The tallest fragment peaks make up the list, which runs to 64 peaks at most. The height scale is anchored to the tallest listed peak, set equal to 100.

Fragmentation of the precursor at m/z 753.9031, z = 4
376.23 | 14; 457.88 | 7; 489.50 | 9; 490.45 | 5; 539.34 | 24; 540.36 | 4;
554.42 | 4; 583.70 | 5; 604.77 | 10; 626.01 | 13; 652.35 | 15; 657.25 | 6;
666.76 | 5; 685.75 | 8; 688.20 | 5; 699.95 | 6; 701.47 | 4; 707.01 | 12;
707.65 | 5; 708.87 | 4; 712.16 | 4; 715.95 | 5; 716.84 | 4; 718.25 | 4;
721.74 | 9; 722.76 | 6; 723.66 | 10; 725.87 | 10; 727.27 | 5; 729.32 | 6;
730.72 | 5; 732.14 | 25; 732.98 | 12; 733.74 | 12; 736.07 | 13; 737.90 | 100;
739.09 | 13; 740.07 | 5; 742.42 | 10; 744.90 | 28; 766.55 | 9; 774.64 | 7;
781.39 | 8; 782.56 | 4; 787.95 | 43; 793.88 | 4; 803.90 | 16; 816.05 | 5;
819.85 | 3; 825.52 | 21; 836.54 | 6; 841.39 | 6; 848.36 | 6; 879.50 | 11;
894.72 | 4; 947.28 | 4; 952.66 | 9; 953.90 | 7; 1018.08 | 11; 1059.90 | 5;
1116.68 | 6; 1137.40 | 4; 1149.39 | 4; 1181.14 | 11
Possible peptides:
1) [TMT6plex]-M[Oxidation]K[TMT6plex]EDEPWRITDNELELYK[TMT6plex] (confidence 0.99)
Calculated mass: 3011.5883 Da; Precursor error: -1.6 ppm; Protein match: Solute carrier family 12 member 2 (Slc12a2, P55012); Protein positions: 1119-1136; Precursor neutral mass: 3011.583 Da
Fragment ions:
| m/z | ion |
|---|---|
| 376.23 | y1 |
| 539.34 | y2 |
| 540.36 | y2 iso1 |
| 626.01 | b11+++ |
| 652.35 | y3 |
| 707.01 | b13+++ |
| 744.90 | b14+++ |
| 781.39 | y4 |
| 782.56 | y4 iso1 |
| 787.95 | b15+++ |
| 825.52 | b16+++ |
| 879.50 | y17+++ |
| 1018.08 | y14++ |
| 1116.68 | b14++ |
| 1181.14 | b15++ |

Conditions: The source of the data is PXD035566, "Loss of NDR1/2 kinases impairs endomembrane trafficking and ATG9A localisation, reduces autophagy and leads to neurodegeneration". Species of origin: Mus musculus. Recorded for this sample: strain: C57BL/6J background; material: hippocampus; time: postnatal day 20; extract: total proteome (phospho-enrichment flow-through), high-pH reversed-phase fraction; tmt mix: 5 control and 5 Ndr1/2 double knockout hippocampi; fraction: high-pH fraction 4. The sample was digested using trypsin. The mass spectrometer used was Orbitrap Eclipse, with CID as the fragmentation method. Expect fragment mass errors of up to 0.5 m/z.